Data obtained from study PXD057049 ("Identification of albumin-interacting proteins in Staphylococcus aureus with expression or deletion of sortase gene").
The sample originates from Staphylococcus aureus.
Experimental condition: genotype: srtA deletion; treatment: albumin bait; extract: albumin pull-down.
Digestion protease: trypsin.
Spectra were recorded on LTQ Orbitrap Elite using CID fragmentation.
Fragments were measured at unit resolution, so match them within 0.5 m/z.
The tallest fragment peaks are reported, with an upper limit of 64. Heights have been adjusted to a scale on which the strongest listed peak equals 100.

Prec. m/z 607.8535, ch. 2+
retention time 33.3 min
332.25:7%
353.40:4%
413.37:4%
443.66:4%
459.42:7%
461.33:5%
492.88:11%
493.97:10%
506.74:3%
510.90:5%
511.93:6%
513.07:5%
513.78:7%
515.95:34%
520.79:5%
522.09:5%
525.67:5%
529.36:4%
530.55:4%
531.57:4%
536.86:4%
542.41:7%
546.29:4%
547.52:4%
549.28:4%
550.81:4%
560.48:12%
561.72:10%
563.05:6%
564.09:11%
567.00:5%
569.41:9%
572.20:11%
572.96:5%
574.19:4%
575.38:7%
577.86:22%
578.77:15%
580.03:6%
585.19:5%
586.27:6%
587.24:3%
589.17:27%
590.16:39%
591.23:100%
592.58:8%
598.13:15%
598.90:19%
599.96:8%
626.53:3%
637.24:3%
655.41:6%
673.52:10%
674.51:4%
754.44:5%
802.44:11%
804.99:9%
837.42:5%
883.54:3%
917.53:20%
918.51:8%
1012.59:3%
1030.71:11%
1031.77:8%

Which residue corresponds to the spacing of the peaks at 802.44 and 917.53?
The separation is 115.09, consistent with aspartate (D) at residue mass 115.03.

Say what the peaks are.
332.25 (y3) | 413.37 (b4) | 461.33 (y4) | 515.95 (y9^2) | 560.48 (y5) | 598.90 (precursor-H2O^2) | 655.41 (b6) | 673.52 (y6) | 674.51 (y6 13C) | 754.44 (b7) | 802.44 (y7) | 883.54 (b8) | 917.53 (y8) | 918.51 (y8 13C) | 1012.59 (y9-H2O) | 1030.71 (y9) | 1031.77 (y9 13C)

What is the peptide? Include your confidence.
ALIDELVEKGK
Probability correct: 99%

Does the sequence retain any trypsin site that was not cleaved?
Number missed: 1, directly after K9.

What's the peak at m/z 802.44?
mz=802.44; ion=y7; description=the last 7 residues (ELVEKGK), charge 1+

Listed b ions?
b4, b6, b7 and b8.

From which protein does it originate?
Malonyl CoA-acyl carrier protein transacylase (fabD, Q93QD4), residues 172 to 182 (other genes whose proteins hold it: 1).